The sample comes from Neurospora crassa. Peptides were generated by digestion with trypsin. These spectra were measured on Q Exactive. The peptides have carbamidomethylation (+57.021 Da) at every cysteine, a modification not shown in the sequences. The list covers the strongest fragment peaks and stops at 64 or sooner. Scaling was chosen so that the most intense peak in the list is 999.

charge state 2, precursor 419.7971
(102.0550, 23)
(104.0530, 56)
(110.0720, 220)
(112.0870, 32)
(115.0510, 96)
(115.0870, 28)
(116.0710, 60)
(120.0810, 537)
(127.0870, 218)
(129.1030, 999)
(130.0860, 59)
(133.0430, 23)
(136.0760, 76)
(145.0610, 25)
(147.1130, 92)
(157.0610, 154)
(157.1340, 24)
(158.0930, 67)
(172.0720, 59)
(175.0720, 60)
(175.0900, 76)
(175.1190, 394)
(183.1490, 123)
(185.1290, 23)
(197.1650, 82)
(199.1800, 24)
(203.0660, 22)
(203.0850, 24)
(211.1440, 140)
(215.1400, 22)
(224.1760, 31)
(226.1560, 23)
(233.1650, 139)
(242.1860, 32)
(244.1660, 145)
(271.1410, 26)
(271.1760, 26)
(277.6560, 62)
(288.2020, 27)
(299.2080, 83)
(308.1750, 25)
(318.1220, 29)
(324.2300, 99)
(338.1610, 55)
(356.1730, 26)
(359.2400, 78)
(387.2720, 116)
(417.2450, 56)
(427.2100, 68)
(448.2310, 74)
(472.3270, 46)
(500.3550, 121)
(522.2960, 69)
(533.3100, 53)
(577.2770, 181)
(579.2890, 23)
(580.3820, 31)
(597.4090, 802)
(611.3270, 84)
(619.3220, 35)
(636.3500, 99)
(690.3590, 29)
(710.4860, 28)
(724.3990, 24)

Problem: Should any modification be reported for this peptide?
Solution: No, nothing to report.

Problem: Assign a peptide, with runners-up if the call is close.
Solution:
- KIPLIVR	good

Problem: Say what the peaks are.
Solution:
- y1, 175.1190
- y3, 387.2720
- y4, 500.3550
- y5, 597.4090
- y5²⁺, 299.2080
- y6, 710.4860
- b2, 242.1860
- y1-NH3, 158.0930
- y5-NH3, 580.3820
- b2-H2O, 224.1760
- b6-NH3²⁺, 324.2300
- imm(R-NH3), 112.0870

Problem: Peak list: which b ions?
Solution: b2.

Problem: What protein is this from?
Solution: DNA-directed RNA polymerase I (NCU11012, A7UVS4), residues 136 to 142.